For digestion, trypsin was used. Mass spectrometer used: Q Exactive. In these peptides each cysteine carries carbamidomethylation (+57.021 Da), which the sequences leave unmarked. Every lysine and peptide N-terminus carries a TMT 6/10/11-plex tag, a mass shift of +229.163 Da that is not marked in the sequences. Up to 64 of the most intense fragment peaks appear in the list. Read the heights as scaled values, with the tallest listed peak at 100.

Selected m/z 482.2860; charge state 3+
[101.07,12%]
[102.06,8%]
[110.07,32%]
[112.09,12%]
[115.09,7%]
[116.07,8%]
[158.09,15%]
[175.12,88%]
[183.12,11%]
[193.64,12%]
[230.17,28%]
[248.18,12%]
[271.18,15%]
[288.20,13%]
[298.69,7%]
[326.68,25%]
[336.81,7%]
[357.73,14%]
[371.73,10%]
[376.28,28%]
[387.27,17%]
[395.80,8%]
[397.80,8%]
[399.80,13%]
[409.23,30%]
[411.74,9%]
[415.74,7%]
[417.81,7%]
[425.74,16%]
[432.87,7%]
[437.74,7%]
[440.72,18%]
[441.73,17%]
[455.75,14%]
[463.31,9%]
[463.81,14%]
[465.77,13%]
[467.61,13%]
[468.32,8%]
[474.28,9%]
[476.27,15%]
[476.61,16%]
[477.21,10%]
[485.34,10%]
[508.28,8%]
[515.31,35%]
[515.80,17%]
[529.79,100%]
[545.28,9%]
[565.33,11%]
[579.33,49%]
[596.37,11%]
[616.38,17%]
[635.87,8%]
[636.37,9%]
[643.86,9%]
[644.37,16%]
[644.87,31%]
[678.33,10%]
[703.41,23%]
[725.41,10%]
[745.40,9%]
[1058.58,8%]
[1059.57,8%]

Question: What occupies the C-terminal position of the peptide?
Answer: Arginine [R].

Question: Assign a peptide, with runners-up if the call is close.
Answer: RVQESTQVLR (prob. 0.99)

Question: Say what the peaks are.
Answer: y1 at 175.12, y2 at 288.20, y3 at 387.27, y5 at 616.38, y6 at 703.41, b1^2 at 193.64, b2 at 485.34, b4^2 at 371.73, b6^2 at 465.77, b7 at 1058.58, b7^2 at 529.79, b8^2 at 579.33, b9^2 at 635.87, y1-17 at 158.09, y2-17 at 271.18, b3-17 at 596.37, b3-17^2 at 298.69, b4-17 at 725.41, prec-17^3 at 476.61, immonium Q at 101.07, immonium E at 102.06, immonium R-17 at 112.09, tag ion at 230.17, b9^2 iso1 at 636.37

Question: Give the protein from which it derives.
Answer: Formin-like protein 2 (Fmnl2, A2APV2), residues 99 to 108 (other genes whose proteins hold it: 1).

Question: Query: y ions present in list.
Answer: y1, y2, y3, y5 and y6.

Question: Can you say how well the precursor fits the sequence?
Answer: m/z calculated: 482.2860. Resulting error: +0.1 ppm.